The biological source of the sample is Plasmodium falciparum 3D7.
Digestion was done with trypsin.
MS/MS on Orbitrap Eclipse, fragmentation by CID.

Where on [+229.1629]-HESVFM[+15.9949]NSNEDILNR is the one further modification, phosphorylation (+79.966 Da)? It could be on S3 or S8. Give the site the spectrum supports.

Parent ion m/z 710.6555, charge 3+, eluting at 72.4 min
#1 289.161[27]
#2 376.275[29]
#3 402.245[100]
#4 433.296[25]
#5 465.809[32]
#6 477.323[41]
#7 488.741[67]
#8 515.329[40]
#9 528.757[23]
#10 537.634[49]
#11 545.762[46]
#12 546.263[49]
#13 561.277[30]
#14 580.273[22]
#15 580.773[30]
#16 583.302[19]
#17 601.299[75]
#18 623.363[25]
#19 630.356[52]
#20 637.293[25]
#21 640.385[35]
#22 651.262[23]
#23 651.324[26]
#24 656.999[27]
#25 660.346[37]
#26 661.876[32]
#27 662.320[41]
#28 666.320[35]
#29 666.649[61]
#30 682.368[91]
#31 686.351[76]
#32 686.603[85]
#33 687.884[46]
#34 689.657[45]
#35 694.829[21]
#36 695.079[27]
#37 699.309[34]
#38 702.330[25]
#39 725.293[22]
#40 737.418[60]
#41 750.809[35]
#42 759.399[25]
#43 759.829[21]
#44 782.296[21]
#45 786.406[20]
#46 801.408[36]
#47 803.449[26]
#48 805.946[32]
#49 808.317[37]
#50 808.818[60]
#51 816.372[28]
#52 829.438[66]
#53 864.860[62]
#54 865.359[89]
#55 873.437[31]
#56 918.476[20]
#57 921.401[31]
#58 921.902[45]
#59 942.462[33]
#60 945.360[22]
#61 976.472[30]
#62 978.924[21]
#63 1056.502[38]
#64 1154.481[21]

Modification at S8 explains b6^2 at 488.741, b4 at 682.368 and b5 at 829.438; modification at S3 does not. Site: S8. Peptide: [+229.1629]-HESVFM[+15.9949]NS[+79.9663]NEDILNR.

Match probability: 0.99
Ions assigned:
289.16  y2
402.25  y3
515.33  y4
630.36  y5
759.40  y6
873.44  y7
1154.48  y9
651.26  y10^2
583.30  b3
682.37  b4
829.44  b5
976.47  b6
488.74  b6^2
545.76  b7^2
750.81  b10^2
808.32  b11^2
864.86  b12^2
921.40  b13^2
942.46  y8-H3PO4
1056.50  y9-H3PO4
528.76  y9-H3PO4^2
580.27  b8-H3PO4^2
637.29  b9-H3PO4^2
546.26  b7^2 iso1
580.77  b8-H3PO4^2 iso1
808.82  b11^2 iso1
865.36  b12^2 iso1
921.90  b13^2 iso1